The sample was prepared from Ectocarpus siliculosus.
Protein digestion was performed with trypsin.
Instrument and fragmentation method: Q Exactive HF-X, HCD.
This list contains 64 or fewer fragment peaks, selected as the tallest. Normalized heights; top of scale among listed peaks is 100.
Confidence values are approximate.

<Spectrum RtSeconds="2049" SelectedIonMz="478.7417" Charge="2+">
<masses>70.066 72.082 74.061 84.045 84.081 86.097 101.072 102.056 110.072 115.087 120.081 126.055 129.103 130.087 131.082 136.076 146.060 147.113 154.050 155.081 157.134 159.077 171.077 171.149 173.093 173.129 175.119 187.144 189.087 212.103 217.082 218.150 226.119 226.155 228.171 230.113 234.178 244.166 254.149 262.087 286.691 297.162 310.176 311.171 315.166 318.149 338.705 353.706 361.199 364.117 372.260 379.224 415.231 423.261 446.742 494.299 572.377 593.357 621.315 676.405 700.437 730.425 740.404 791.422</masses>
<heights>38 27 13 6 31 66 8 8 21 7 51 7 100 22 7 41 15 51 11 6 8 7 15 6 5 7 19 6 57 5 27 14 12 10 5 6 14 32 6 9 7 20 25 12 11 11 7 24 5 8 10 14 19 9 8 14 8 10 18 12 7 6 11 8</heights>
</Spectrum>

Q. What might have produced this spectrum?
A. SEM[Oxidation]VALYK (almost certain)

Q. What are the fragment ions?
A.
- 147.113: y1
- 310.176: y2
- 423.261: y3
- 494.299: y4
- 740.404: y6
- 217.082: b2
- 364.117: b3
- 129.103: y1-H2O
- 130.087: y1-NH3
- 676.405: y6-CH4SO
- 189.087: a2
- 446.742: p-CH4SO++
- 318.149: int. M[Oxidation]VA
- 72.082: immonium V
- 84.045: immonium E-H2O
- 84.081: immonium K-NH3
- 86.097: immonium L/I
- 102.056: immonium E
- 136.076: immonium Y